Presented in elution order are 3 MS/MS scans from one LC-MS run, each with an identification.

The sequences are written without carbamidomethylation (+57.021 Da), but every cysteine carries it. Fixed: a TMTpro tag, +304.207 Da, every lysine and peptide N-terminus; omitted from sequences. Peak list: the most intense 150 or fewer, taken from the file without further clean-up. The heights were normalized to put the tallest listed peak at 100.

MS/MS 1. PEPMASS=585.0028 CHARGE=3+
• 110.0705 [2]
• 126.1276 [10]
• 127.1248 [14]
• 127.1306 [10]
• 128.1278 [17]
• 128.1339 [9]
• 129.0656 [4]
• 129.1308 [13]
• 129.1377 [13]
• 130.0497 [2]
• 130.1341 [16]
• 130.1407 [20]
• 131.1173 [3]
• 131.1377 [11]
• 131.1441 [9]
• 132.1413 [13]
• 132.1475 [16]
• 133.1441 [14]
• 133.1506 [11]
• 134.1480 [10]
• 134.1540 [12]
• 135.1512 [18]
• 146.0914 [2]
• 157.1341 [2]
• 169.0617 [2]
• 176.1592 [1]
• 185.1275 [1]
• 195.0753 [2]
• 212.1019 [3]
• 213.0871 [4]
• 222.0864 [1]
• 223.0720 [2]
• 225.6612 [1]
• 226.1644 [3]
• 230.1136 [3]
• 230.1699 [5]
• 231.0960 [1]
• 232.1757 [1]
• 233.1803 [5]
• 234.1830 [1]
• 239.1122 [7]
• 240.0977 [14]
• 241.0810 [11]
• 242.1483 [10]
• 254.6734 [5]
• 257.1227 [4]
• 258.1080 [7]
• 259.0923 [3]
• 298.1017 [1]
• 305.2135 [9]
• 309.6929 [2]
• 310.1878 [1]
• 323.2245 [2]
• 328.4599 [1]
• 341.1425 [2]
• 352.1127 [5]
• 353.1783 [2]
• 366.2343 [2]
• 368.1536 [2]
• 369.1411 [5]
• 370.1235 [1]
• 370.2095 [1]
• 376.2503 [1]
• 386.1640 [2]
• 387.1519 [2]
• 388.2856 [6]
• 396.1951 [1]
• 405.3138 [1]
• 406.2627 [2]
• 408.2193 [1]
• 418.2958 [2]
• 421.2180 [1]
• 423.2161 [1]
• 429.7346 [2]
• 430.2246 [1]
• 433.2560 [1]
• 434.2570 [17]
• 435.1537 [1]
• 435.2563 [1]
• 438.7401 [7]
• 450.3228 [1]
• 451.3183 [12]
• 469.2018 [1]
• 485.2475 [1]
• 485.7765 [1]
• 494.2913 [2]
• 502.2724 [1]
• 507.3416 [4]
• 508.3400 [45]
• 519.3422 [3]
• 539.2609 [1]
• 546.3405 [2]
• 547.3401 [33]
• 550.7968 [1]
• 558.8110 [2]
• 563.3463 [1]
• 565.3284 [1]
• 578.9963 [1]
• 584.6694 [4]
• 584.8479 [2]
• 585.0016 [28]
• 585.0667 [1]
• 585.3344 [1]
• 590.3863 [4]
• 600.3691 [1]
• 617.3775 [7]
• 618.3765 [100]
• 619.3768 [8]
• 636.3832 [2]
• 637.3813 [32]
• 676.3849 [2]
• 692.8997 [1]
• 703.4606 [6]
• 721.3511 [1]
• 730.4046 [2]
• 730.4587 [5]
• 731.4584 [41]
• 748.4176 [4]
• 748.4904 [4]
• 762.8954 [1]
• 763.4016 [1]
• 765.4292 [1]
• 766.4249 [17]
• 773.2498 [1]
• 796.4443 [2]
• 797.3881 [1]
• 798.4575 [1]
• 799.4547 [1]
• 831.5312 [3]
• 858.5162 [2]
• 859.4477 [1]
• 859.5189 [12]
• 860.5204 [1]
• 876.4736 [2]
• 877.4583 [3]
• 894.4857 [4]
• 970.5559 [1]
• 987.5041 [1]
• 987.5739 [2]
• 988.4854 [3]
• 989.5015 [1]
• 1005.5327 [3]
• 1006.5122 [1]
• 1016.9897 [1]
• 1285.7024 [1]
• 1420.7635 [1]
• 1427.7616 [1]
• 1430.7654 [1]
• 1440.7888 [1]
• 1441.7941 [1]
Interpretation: ELALQQEEGK
Conf.: 99%
Peak assignments: 618.3765 b3, 508.3400 y2, 731.4584 b4, 547.3401 b2, 637.3813 y3, 585.0016 precursor(3+), 130.1407 reporter ion, 135.1512 reporter ion, 128.1278 reporter ion, 766.4249 y4, 434.2570 b1, 130.1341 reporter ion, 132.1475 reporter ion, 127.1248 reporter ion, 240.0977 internal QE-H2O, 133.1441 reporter ion, 129.1308 reporter ion, 132.1413 reporter ion, 129.1377 reporter ion, 859.5189 b5, 451.3183 y1, 134.1540 reporter ion, 131.1377 reporter ion, 133.1506 reporter ion, 241.0810 internal EE-H2O, 242.1483 internal LQ, 126.1276 reporter ion, 127.1306 reporter ion, 134.1480 reporter ion, 131.1441 reporter ion, 128.1339 reporter ion, 305.2135 cleaved tag, 619.3768 b3+i, 258.1080 internal QE, 438.7401 y5-H2O(2+), 703.4606 a4, 254.6734 y2(2+), 369.1411 internal QEE-H2O, 894.4857 y5, 257.1227 internal QQ, 590.3863 a3, 748.4176 y4-H2O, 230.1136 internal QE-CO, 877.4583 y5-NH3, 259.0923 internal EE, 519.3422 a2, 226.1644 y1(2+), 987.5739 b6, 406.2627 a1, 876.4736 y5-H2O, 368.1536 internal QQE-H2O, 386.1640 internal QQE, 387.1519 internal QEE, 157.1341 internal LA-CO, 370.2095 internal LQQ, 578.9963 precursor-H2O(3+), 310.1878 y3-H2O(2+), 600.3691 b3-H2O, 970.5559 b6-NH3, 860.5204 b5+i, 231.0960 internal EE-CO, 585.3344 precursor(3+)+i, 185.1275 internal LA, 435.2563 b1+i

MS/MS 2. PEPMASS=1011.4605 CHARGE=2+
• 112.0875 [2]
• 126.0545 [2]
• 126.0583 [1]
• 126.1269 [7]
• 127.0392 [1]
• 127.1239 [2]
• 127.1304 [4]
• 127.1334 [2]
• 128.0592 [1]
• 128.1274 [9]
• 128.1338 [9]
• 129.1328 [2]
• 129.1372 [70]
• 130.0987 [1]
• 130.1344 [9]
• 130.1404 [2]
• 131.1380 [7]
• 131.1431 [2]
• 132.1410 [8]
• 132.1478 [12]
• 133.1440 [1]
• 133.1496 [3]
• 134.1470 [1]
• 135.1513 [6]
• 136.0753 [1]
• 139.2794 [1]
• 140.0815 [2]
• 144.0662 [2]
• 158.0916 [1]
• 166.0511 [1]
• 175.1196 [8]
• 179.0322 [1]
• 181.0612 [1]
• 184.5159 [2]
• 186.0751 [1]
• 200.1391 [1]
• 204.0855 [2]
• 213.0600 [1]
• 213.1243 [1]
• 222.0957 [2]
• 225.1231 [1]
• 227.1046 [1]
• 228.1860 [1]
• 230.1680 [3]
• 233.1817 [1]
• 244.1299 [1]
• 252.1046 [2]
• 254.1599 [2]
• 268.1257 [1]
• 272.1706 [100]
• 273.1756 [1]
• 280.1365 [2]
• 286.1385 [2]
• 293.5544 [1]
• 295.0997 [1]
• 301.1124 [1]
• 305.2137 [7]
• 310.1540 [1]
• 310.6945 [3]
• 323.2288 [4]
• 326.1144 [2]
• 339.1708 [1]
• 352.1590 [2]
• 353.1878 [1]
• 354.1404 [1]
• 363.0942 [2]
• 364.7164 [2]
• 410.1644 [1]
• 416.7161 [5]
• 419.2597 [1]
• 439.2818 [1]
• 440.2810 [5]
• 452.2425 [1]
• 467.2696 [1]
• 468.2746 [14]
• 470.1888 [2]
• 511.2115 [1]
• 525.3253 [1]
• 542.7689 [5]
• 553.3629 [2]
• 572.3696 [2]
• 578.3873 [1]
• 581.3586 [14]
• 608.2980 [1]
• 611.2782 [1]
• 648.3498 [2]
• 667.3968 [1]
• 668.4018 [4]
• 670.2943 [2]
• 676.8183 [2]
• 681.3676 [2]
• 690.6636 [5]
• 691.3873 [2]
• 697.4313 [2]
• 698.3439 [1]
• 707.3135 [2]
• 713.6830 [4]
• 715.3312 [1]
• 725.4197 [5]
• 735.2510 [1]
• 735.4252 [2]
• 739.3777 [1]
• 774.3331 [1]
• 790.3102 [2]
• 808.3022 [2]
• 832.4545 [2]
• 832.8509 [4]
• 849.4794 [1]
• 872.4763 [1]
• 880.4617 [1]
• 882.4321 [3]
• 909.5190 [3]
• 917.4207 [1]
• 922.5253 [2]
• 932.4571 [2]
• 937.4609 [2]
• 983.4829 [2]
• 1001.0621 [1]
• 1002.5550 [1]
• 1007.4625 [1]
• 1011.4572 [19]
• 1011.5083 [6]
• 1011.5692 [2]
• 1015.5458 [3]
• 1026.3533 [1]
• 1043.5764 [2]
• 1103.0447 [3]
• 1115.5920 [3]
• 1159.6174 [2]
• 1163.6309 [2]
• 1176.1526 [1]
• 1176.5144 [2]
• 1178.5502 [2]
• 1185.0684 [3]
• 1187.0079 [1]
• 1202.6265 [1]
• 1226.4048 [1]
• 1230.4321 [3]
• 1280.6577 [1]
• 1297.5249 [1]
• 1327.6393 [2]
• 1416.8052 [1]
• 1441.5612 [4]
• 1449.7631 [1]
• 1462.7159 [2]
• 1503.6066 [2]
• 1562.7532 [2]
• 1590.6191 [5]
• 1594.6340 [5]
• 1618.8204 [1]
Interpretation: YISGFGNECSSEDPR
Conf.: 99%
Peak assignments: 272.1706 y2, 129.1372 reporter ion, 1011.4572 precursor(2+), 468.2746 b1, 581.3586 b2, 132.1478 reporter ion, 130.1344 reporter ion, 128.1274 reporter ion, 128.1338 reporter ion, 175.1196 y1, 132.1410 reporter ion, 131.1380 reporter ion, 126.1269 reporter ion, 305.2137 cleaved tag, 135.1513 reporter ion, 440.2810 a1, 725.4197 b4, 1441.5612 y13, 127.1304 reporter ion, 668.4018 b3, 133.1496 reporter ion, 131.1431 reporter ion, 127.1334 reporter ion, 130.1404 reporter ion, 127.1239 reporter ion, 129.1328 reporter ion, 112.0875 Imm-R-NH3, 254.1599 y2-H2O, 553.3629 a2, 301.1124 internal GNE, 158.0916 y1-NH3, 1297.5249 y11, 872.4763 b5, 133.1440 reporter ion, 136.0753 Imm-Y, 134.1470 reporter ion, 273.1756 y2+i

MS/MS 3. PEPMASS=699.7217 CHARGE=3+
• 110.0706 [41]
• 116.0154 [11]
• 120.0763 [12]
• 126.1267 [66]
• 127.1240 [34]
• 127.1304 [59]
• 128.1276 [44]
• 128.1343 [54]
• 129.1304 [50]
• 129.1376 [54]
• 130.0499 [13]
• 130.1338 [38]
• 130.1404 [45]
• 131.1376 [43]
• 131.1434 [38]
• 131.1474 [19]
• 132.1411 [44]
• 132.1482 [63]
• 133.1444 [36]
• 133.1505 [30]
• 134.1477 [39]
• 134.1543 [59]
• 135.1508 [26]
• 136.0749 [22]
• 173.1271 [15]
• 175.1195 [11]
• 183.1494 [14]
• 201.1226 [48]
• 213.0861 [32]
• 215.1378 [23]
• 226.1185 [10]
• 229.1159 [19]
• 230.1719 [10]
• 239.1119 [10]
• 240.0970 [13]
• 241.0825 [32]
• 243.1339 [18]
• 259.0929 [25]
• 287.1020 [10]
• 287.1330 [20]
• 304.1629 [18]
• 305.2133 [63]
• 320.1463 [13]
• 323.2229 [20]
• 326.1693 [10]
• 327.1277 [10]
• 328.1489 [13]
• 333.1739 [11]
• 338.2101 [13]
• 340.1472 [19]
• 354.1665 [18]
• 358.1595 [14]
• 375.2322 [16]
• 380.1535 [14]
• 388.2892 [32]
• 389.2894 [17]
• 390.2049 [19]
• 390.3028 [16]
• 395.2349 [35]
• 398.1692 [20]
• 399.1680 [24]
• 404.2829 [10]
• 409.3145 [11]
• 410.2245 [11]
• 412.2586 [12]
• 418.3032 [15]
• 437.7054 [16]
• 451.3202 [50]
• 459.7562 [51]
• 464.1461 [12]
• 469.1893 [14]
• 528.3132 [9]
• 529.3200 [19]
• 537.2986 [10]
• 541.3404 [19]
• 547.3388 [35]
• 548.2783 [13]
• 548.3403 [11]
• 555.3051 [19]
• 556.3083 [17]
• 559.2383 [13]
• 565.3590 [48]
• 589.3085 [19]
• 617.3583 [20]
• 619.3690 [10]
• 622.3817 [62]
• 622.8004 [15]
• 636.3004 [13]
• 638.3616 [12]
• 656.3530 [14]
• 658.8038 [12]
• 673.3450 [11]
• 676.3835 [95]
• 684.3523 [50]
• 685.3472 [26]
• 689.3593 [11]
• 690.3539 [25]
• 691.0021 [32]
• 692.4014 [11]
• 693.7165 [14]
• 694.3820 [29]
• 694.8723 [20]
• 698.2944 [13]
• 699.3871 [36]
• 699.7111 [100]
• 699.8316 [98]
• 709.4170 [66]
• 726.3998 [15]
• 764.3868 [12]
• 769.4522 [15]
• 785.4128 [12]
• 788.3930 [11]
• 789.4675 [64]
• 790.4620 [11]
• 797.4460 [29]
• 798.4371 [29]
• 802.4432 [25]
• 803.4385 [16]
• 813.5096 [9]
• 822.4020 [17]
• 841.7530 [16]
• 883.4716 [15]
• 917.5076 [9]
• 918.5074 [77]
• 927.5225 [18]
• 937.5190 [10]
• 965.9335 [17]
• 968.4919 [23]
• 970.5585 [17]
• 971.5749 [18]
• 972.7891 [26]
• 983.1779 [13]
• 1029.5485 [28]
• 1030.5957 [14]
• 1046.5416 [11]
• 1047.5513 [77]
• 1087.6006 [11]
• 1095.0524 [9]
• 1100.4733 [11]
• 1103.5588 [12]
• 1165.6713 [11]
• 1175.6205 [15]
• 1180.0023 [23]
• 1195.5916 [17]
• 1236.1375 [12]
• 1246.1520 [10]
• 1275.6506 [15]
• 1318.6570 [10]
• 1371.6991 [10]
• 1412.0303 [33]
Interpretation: LEELEEIDLSGNK
Conf.: 99%
Peak assignments: 676.3835 b3, 918.5074 b5, 1047.5513 b6, 126.1267 reporter ion, 709.4170 y4, 789.4675 b4, 305.2133 cleaved tag, 132.1482 reporter ion, 622.3817 y3, 134.1543 reporter ion, 127.1304 reporter ion, 129.1376 reporter ion, 128.1343 reporter ion, 451.3202 y1, 129.1304 reporter ion, 565.3590 y2, 130.1404 reporter ion, 132.1411 reporter ion, 128.1276 reporter ion, 131.1376 reporter ion, 134.1477 reporter ion, 130.1338 reporter ion, 131.1434 reporter ion, 133.1444 reporter ion, 547.3388 b2, 127.1240 reporter ion, 133.1505 reporter ion, 1029.5485 b6-H2O, 135.1508 reporter ion, 131.1474 reporter ion, 340.1472 internal EID-H2O, 390.3028 a1, 418.3032 b1, 1275.6506 b8, 358.1595 internal EID, 693.7165 precursor-H2O(3+), 548.3403 b2+i, 937.5190 y6

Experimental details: Species: Homo sapiens. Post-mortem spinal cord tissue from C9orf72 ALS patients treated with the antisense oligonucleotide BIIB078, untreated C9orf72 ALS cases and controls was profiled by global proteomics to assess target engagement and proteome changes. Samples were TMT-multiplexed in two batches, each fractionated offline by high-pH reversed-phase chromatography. Recorded for this sample: run type: fraction series; material: spinal cord tissue; extract: high-pH reversed-phase peptide fraction; fraction: 62. Cleavage enzyme: trypsin. Which instrument and fragmentation? Orbitrap Astral and HCD.